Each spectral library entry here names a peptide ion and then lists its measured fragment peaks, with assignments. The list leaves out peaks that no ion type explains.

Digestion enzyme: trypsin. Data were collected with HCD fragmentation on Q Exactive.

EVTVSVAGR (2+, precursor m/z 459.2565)
72.082	71	immonium V
74.061	22	immonium T
84.045	7	immonium E-H2O
102.056	10	a1+
143.118	13	int(VA-CO)
158.092	4	y1-NH3+
171.112	9	int(VA)
175.119	17	y1+
187.107	9	int(VS)
201.123	67	a2+
211.108	11	b2-H2O+
229.118	17	b2+
232.140	7	y2+
258.144	3	int(SVA)
286.149	5	y3-NH3+
303.177	21	y3+
312.155	26	b3-H2O+
330.166	7	b3+
402.245	18	y4+
411.223	3	b4-H2O+
489.278	100	y5+
588.347	26	y6+
689.393	46	y7+
Estimated confidence: very high

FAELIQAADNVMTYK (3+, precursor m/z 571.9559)
120.081	100	immonium F
129.102	2	y1-H2O+
136.075	2	immonium Y
147.112	2	y1+
191.118	9	a2+
200.103	19	int(QA)
219.113	24	b2+
225.123	3	int(EL-H2O)
242.150	1	int(IQ)
243.132	1	int(EL)
310.176	1	y2+
314.171	1	int(AEL)
348.157	3	b3+
411.224	2	y3+
433.247	1	a4+
443.228	19	b4-H2O+
461.240	5	b4+
542.264	4	y4+
565.949	1	precursor-H2O+++
574.323	3	b5+
702.380	1	b6+
755.374	2	y6+
773.418	1	b7+
870.399	4	y7+
941.438	3	y8+
1012.473	3	y9+
Estimated confidence: very high